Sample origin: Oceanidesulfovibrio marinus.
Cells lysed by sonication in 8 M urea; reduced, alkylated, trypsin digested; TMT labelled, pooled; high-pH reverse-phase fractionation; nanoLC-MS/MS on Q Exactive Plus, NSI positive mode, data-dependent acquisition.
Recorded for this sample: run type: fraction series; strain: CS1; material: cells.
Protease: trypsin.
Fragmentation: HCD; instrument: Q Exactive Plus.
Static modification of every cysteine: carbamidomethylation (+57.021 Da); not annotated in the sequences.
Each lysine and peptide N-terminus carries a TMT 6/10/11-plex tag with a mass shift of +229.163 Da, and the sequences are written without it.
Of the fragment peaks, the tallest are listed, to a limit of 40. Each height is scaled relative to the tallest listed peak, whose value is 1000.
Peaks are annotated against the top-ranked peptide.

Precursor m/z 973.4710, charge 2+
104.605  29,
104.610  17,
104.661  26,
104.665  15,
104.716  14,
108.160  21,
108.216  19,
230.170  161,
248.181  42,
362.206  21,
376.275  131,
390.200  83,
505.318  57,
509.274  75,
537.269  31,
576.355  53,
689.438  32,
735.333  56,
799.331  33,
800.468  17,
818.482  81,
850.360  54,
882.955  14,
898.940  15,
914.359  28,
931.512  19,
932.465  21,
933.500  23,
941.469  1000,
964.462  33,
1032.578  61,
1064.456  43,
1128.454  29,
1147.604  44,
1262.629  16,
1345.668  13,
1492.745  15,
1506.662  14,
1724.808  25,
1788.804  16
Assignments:
mz,ion
376.275,y1
505.318,y2
576.355,y3
689.438,y4
818.482,y5
933.500,y6
1032.578,y7
1147.604,y8
1262.629,y9
390.200,b1
537.269,b2
799.331,b4
914.359,b5
1128.454,b7
800.468,y5-H2O
1345.668,y10-CH4SO
735.333,b4-CH4SO
850.360,b5-CH4SO
1064.456,b7-CH4SO
1506.662,b11-CH4SO
362.206,a1
509.274,a2
941.469,precursor-CH4SO^2
964.462,precursor-H2O^2
230.170,tag ion
Top candidate: CFM(+15.99)DDVDELAEK (99%)
Error: +3.1 ppm
Cleavages seen: 11 of 11
Neutral mass: 1944.927 Da
Order taken from the database: none